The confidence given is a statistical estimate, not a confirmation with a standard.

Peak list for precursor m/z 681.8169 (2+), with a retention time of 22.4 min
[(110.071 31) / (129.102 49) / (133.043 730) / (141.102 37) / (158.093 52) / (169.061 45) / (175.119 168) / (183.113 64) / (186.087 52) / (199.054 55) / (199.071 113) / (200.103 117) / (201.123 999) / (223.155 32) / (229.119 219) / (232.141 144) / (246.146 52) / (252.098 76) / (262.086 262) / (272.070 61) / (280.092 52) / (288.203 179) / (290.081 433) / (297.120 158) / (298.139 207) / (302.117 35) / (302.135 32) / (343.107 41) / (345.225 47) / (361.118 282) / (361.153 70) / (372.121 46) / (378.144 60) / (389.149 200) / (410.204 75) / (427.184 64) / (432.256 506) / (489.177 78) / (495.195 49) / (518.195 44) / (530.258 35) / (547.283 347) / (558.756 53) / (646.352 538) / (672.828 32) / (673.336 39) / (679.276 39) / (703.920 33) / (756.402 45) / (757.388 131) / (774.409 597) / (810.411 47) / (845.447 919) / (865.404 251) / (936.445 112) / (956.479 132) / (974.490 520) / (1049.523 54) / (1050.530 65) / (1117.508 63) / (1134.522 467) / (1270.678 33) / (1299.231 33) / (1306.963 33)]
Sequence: DIC[Carbamidomethyl]EAQVN[Deamidated]SLGR (almost certain, 99%)
Mods: carbamidomethylation on C3 and deamidation on N8
Elemental formula: C54H91N17O22S
Theoretical neutral mass: 1361.6245 Da
Bonds covered: 10 of 11
Protein: Complement C3 (C3, Q2UVX4)
Location: 1155-1166
Measured neutral mass: 1361.619 Da
Assigned peaks:
[(110.071 31) none / (129.102 49) none / (133.043 730) immonium C(cam) / (141.102 37) none / (158.093 52) y1-NH3+ / (169.061 45) none / (175.119 168) y1+ / (183.113 64) none / (186.087 52) none / (199.054 55) none / (199.071 113) none / (200.103 117) internal AQ / (201.123 999) a2+ / (223.155 32) none / (229.119 219) b2+ / (232.141 144) y2+ / (246.146 52) none / (252.098 76) none / (262.086 262) internal C[Carbamidomethyl]E-CO / (272.070 61) internal C[Carbamidomethyl]E-H2O / (280.092 52) none / (288.203 179) none / (290.081 433) internal C[Carbamidomethyl]E / (297.120 158) none / (298.139 207) none / (302.117 35) none / (302.135 32) internal VN[Deamidated]S / (343.107 41) internal C[Carbamidomethyl]EA-H2O / (345.225 47) y3+ / (361.118 282) internal C[Carbamidomethyl]EA / (361.153 70) a3+ / (372.121 46) none / (378.144 60) none / (389.149 200) b3+ / (410.204 75) none / (427.184 64) none / (432.256 506) y4+ / (489.177 78) internal C[Carbamidomethyl]EAQ / (495.195 49) none / (518.195 44) b4+ / (530.258 35) y5-NH3+ / (547.283 347) y5+ / (558.756 53) y10-H2O++ / (646.352 538) y6+ / (672.828 32) none / (673.336 39) none / (679.276 39) none / (703.920 33) none / (756.402 45) y7-H2O+ / (757.388 131) y7-NH3+ / (774.409 597) y7+ / (810.411 47) none / (845.447 919) y8+ / (865.404 251) none / (936.445 112) none / (956.479 132) y9-H2O+ / (974.490 520) y9+ / (1049.523 54) none / (1050.530 65) none / (1117.508 63) none / (1134.522 467) y10+ / (1270.678 33) none / (1299.231 33) none / (1306.963 33) none]

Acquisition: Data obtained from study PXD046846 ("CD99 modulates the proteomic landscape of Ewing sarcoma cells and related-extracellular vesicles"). The biological source of the sample is Homo sapiens. Protein digestion was performed with trypsin. The peptides were measured on Q Exactive.